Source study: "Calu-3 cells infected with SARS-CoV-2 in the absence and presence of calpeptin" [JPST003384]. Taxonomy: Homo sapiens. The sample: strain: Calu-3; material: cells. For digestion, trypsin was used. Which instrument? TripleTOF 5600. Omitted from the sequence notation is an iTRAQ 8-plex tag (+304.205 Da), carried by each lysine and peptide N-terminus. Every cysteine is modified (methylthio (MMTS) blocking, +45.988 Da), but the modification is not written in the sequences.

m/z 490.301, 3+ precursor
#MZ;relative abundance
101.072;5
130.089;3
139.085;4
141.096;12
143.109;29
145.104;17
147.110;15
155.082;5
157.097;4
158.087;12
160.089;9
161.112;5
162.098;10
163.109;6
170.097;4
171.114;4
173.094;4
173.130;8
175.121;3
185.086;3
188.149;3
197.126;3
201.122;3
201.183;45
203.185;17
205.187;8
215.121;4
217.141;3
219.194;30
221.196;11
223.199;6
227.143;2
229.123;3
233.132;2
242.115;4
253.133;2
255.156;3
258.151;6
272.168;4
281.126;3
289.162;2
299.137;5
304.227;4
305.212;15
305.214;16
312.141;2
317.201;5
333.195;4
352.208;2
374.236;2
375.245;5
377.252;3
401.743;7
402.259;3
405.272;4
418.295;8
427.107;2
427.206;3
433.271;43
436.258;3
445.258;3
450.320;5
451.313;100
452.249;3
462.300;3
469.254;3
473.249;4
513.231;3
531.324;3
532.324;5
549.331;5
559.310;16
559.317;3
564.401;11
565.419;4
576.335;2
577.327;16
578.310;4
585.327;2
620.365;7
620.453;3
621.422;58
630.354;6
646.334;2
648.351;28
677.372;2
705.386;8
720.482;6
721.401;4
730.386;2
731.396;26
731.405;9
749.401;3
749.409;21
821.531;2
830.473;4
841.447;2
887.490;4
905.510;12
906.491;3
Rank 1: QGSATVGLK [very strong, 99%]
Modified residues: only the fixed ones
Intensity explained: 46%
Backbone bonds with an ion: 7 of 8
Source protein: Proteasome subunit alpha type-1 (PSMA1, P25786)
Residues: 31-39
Species: Homo sapiens
Stretches of unproven order: G2-S3
Explained peaks: 451.31 y1; 621.42 y3; 433.27 b1; 648.35 b4; 731.40 b5-H2O; 749.41 b5; 577.33 b3; 305.21 whole tag; 905.51 b7; 564.40 y2; 173.13 TV-CO internal; 620.37 a4; 630.35 b4-H2O; 720.48 y4; 549.33 a3; 101.07 Q immonium; 405.27 a1; 830.47 b6-H2O; 157.10 VG internal; 887.49 b7-H2O; 171.11 GL internal; 201.12 TV internal; 462.30 a2; 559.32 b3-H2O; 821.53 y5